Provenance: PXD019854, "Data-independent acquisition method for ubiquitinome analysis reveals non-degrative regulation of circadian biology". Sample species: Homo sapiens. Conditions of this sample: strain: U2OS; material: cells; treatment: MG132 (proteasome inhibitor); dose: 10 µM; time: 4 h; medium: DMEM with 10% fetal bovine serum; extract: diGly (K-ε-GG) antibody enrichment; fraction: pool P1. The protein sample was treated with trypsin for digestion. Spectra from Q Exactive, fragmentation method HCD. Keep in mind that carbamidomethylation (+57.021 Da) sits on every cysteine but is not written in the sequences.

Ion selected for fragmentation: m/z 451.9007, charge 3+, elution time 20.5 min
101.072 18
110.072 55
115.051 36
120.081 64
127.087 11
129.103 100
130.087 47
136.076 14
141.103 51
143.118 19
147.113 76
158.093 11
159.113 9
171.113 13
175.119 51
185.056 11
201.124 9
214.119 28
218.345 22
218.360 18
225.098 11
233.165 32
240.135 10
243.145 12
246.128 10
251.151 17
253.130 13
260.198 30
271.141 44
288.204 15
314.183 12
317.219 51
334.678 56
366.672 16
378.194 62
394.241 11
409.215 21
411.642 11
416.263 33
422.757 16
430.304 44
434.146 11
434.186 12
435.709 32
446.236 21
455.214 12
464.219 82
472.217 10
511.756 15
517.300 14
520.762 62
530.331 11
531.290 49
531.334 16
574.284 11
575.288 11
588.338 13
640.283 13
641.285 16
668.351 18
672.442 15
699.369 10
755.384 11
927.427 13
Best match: AK(+114.04)LGDSHDLQR (confidence 99%)
Modified residues: a diglycine remnant of ubiquitin on K2; Chemical formula: C55H92N20O20; Error: +0.4 ppm; Matched intensity: 35%; Backbone bonds with an ion: 8 of 10; Source protein: Spectrin alpha chain, non-erythrocytic 1 (SPTAN1, Q13813); Species: Homo sapiens; Observed mass: 1352.680 Da; Residues the ladder does not order: A1-K2, L9-Q10
Fragment assignments: 175.119 is y(1) +R; 416.263 is y(3) +LQ; 531.290 is y(4) +D; 668.351 is y(5) +H; 334.678 is y(5)++; 755.384 is y(6) +S; 378.194 is y(6)++; 435.709 is y(7)++ +D; 927.427 is y(8) +G; 464.219 is y(8)++; 520.762 is y(9)++ +L; 314.183 is b(2) +AK(+114.04); 158.093 is y(1)-NH3; 455.214 is y(8)-H2O++; 511.756 is y(9)-H2O++; 101.072 is imm(Q); 110.072 is imm(H)